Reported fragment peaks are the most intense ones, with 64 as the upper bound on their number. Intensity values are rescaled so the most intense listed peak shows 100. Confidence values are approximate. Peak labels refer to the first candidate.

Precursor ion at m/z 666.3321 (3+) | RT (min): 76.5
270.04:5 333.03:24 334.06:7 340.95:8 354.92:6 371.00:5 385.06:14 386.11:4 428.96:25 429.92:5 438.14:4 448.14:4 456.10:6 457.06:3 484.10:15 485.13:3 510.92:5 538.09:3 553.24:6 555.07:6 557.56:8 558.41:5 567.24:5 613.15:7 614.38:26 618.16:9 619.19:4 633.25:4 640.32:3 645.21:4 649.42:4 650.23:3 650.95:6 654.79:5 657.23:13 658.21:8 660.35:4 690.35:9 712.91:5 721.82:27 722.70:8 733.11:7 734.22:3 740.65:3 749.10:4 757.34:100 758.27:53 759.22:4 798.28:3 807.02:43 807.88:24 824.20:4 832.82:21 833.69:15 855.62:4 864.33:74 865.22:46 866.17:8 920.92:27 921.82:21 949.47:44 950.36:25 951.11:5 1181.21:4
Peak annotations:
  270.04 b_3
  333.03 y_2
  385.06 b_4
  386.11 b_4 iso1
  448.14 y_3
  456.10 a_5
  484.10 b_5
  485.13 b_5 iso1
  557.56 y_9++
  567.24 b_11++
  614.38 y_16+++
  618.16 y_5
  619.19 y_5 iso1
  657.23 y_11++
  690.35 b_13++
  721.82 y_12++
  757.34 y_13++
  807.02 y_14++
  832.82 b_16++
  864.33 y_7 or y_15++
  920.92 y_16++
  949.47 y_17++
First choice: VGLDVAEAQHLMDGLDWK 99%
Modified residues: none; Formula: C88H137N23O28S; Theoretical neutral mass: 1995.9724 Da; Bond coverage: 12 of 17; Observed mass: 1995.974 Da

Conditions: The peptides result from digestion with trypsin. Precursors were fragmented using CID. Low-resolution MS/MS; allow 0.5 m/z on fragment masses.